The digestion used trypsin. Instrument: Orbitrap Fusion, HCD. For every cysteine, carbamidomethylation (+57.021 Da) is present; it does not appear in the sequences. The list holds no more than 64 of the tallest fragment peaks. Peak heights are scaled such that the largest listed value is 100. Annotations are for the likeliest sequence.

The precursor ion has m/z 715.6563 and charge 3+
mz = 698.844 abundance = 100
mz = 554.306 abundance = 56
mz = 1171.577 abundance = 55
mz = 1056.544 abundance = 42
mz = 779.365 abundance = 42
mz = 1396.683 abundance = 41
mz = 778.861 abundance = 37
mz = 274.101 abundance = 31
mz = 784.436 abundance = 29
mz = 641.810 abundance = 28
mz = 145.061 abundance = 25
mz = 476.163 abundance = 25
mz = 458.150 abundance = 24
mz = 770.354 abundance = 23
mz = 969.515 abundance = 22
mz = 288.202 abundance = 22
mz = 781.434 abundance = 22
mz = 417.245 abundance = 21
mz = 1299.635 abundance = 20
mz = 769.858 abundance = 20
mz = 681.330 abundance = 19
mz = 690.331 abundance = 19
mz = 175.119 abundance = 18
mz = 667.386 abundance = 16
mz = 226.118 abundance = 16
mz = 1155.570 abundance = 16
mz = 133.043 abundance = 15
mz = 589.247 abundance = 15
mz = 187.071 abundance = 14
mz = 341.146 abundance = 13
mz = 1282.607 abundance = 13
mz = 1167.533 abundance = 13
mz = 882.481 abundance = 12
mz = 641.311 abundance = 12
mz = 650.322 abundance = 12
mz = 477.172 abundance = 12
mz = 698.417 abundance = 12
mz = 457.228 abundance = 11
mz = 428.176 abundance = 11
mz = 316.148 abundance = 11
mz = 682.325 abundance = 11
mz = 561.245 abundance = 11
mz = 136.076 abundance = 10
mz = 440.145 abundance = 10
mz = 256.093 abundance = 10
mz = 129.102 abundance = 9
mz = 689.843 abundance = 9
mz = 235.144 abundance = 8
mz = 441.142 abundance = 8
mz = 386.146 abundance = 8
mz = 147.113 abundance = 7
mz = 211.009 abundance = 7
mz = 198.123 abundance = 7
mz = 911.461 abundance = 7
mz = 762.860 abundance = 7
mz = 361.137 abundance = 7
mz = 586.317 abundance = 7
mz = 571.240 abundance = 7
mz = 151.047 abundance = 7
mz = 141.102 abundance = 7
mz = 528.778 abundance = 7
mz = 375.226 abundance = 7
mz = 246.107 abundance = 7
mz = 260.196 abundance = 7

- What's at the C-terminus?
  R, arginine.

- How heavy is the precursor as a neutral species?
  A neutral mass of 2143.947 Da follows from (m/z − 1.00728) × 3.

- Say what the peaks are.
  * 175.119 = y1 +R
* 288.202 = y2 +L
* 417.245 = y3 +E
* 554.306 = y4 +H
* 667.386 = y5 +I
* 781.434 = y6 +N
* 882.481 = y7 +T
* 969.515 = y8 +S
* 1056.544 = y9 +S
* 528.778 = y9++
* 1171.577 = y10 +D
* 1299.635 = y11 +Q
* 650.322 = y11++
* 1396.683 = y12 +P
* 698.844 = y12++
* 778.861 = y13++ +C
* 145.061 = b2 +SG
* 274.101 = b3 +E
* 361.137 = b4 +S
* 476.163 = b5 +D
* 589.247 = b6 +I
* 1282.607 = y11-NH3
* 641.311 = y11-H2O++
* 641.810 = y11-NH3++
* 689.843 = y12-H2O++
* 690.331 = y12-NH3++
* 769.858 = y13-H2O++
* 770.354 = y13-NH3++
* 256.093 = b3-H2O
* 458.150 = b5-H2O
* 571.240 = b6-H2O
* 246.107 = a3
* 187.071 = int GE
* 198.123 = int PQ-CO
* 226.118 = int PQ
* 316.148 = int SDI
* 341.146 = int PQD
* 428.176 = int PQDS
* 133.043 = imm(C(cam))
* 779.365 = y13++ M+1

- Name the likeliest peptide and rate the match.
  SGESDICPQDSSTNIHELR (prob. 99%)

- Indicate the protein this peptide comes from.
  Patatin-like phospholipase domain-containing protein 2 (PNPLA2, Q96AD5), residues 188 to 206.

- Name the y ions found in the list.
  y1, y2, y3, y4, y5, y6, y7, y8, y9, y10, y11, y12 and y13.

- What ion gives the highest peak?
  Identity of m/z 698.844: y12++ - the last 12 residues (PQDSSTNIHELR), charge 2+.